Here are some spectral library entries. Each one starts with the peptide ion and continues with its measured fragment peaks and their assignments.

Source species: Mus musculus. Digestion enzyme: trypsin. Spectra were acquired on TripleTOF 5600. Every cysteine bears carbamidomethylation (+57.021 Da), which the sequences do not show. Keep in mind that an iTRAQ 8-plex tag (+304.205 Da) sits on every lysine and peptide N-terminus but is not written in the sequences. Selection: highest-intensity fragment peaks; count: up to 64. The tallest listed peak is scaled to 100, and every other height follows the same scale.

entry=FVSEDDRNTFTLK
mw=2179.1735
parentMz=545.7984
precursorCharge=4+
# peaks
103.052,7%;
129.100,4%;
130.084,4%;
139.085,4%;
141.094,17%;
143.099,14%;
143.107,5%;
145.098,4%;
145.107,11%;
147.107,15%;
153.107,8%;
159.102,6%;
161.109,5%;
187.142,10%;
188.149,4%;
189.086,4% "int SE-28";
201.181,51%;
203.182,22%;
205.188,7%;
215.118,6%;
217.081,5% "int SE";
219.192,24%;
221.192,10%;
255.107,5%;
304.223,7%;
305.208,20% "cleaved tag";
344.204,7%;
424.282,25% "a1";
450.315,5%;
451.314,81% "y1";
452.278,100% "b1";
459.230,12%;
491.272,4%;
523.349,6% "a2";
551.345,20% "b2";
564.398,27% "y2";
574.262,4%;
603.238,5%;
606.297,5%;
620.354,5%;
620.373,4% "b3-18";
638.378,4% "b3";
665.443,19% "y3";
717.326,7%;
790.333,9%;
818.328,5%;
832.346,4%;
882.449,12% "b5";
889.404,5%;
937.396,5%;
1020.436,4%;
1036.466,17%;
1048.443,7%;
1153.583,4% "b7";
1183.539,6%;
1267.611,9% "b8";
1324.642,6%;
1340.667,13% "a9";
1350.659,8% "b9-18";
1368.666,10% "b9";
1487.742,6% "a10";
1515.729,5% "b10";
1572.768,4%;
1598.772,7% "b11-18"
Estimated probability: 99%

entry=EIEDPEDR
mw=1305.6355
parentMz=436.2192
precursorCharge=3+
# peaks
101.100,9%;
132.081,16%;
145.109,10%;
153.109,13%;
157.087,10%;
158.079,17%;
159.106,17%;
160.088,100%;
162.095,30%;
163.094,16%;
163.103,16%;
166.101,23%;
174.130,43%;
175.121,26% "y1";
185.095,9%;
187.094,19%;
201.183,44%;
203.186,11%;
219.195,29%;
251.143,17%;
290.145,30% "y2";
304.216,8%;
305.160,6%;
305.207,6%;
320.224,13%;
321.213,12%;
323.218,38%;
335.214,6%;
361.124,6%;
406.260,13% "a1";
419.188,16% "y3";
433.247,8%;
434.244,39%;
434.261,37% "b1";
483.284,6%;
501.332,4%;
511.340,6%;
516.244,41% "y4";
519.347,8% "a2";
524.264,4%;
524.322,10%;
529.320,6% "b2-18";
547.348,11% "b2";
588.242,4%;
610.344,5%;
631.262,13% "y5";
676.396,4% "b3";
713.377,3%;
736.446,3%;
760.318,9% "y6";
770.283,3%;
772.536,6%
Estimated probability: 99%

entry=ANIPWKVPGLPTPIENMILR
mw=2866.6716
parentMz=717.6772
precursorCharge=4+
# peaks
110.070,18%;
141.103,22%;
145.107,27%;
147.109,16%;
149.120,15%;
160.088,18%;
171.059,22%;
171.113,22%;
175.118,20% "y1";
183.079,16%;
183.149,37%;
197.124,16%;
201.181,49%;
215.140,18%;
219.196,59%;
221.196,18%;
243.131,18%;
246.243,33%;
271.178,15% "y2-17";
297.163,16%;
305.205,24%;
305.220,16%;
309.156,18%;
323.226,31%;
376.250,41% "b1";
433.277,16%;
451.317,82%;
489.279,17%;
490.291,100% "b2";
521.295,23%;
532.336,27% "y4";
550.383,25%;
575.379,30% "a3";
602.367,16%;
603.372,71% "b3";
646.380,63% "y5";
661.428,16%;
661.456,82%;
661.458,26%;
680.291,20%;
694.417,24%;
709.433,27% "b7^2";
732.492,27%;
754.969,16%;
768.960,31%;
769.476,27%;
775.413,65% "y6";
815.497,32%;
843.531,16%;
888.513,24% "y7";
985.547,65% "y8";
1000.588,21%;
1096.611,20%;
1165.641,19% "y10-18";
1183.640,21% "y10";
1183.683,19%;
1318.833,31% "b6";
1326.799,57%;
1450.828,21% "y13";
1454.788,39%;
1553.852,27%;
1649.998,35%;
1685.059,29% "b10";
1892.146,61%
Estimated probability: 99%

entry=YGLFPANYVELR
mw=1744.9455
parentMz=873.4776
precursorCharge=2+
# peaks
136.078,5% "imm. Y";
141.099,11%;
145.108,9%;
147.108,6%;
158.094,5% "y1-17";
160.091,6%;
171.060,5%;
175.116,10% "y1";
201.179,5%;
201.189,5%;
203.186,6%;
219.197,9%;
248.106,26%;
255.087,11%;
272.170,7%;
288.205,14% "y2";
305.214,11% "cleaved tag";
319.145,12%;
418.286,6%;
440.277,7% "a1";
451.313,6%;
468.273,16% "b1";
507.266,8%;
525.295,12% "b2";
542.288,18%;
604.355,8%;
610.368,6%;
628.329,7%;
638.368,15%;
638.387,9% "b3";
648.367,7%;
679.375,9% "y5";
741.420,6%;
757.462,5%;
777.380,7%;
777.402,7%;
785.437,16%;
785.461,6% "b4";
855.456,8%;
855.461,7%;
863.425,5%;
961.501,28% "y8";
961.544,5%;
962.528,6%;
968.544,6%;
1083.575,14%;
1108.546,9%;
1108.590,15% "y9";
1125.546,5%;
1182.641,8%;
1182.684,5%;
1221.631,6%;
1238.665,7%;
1278.671,33% "y11";
1278.711,16%;
1295.713,5%;
1296.734,6%;
1423.749,6%;
1424.792,5%;
1441.729,100% "b10-17";
1441.785,17%;
1727.935,9%;
1745.768,6%;
2000.992,6%
Estimated probability: 99%

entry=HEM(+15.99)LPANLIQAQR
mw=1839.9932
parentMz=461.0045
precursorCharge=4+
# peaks
110.072,24% "imm. H";
136.077,10%;
139.087,7%;
141.095,23%;
143.103,26%;
145.100,12%;
147.108,18%;
153.110,23%;
158.082,16%;
159.105,19%;
160.089,100%;
161.112,12%;
162.093,33%;
163.108,11%;
166.102,12%;
172.124,11%;
174.104,8%;
174.132,13%;
175.118,19% "y1";
188.151,8%;
201.111,12%;
201.183,39%;
203.183,20%;
205.192,10%;
219.194,18%;
221.194,14%;
255.142,8%;
283.138,13% "int PAN";
304.227,7%;
305.210,19% "cleaved tag";
315.177,9%;
323.222,18%;
374.216,12% "y3";
376.238,8%;
402.218,10%;
416.221,13% "b4^2";
420.235,9%;
428.257,7%;
434.246,13%;
435.259,10%;
440.277,13%;
442.275,21% "b1";
451.317,24%;
484.264,12% "y4-18";
485.245,8% "y4-17";
502.271,37% "y4";
508.337,9%;
554.324,11%;
571.307,11% "b2";
617.340,8%;
647.389,7%;
654.351,10% "b3-64";
718.337,14%;
718.345,17% "b3";
767.433,8% "b4-64";
775.343,10%;
777.361,7%;
803.436,7% "a4";
831.431,18% "b4";
921.448,26%;
961.508,7%;
999.533,9% "b6";
1113.545,10% "b7";
1205.727,6%
Estimated probability: 99%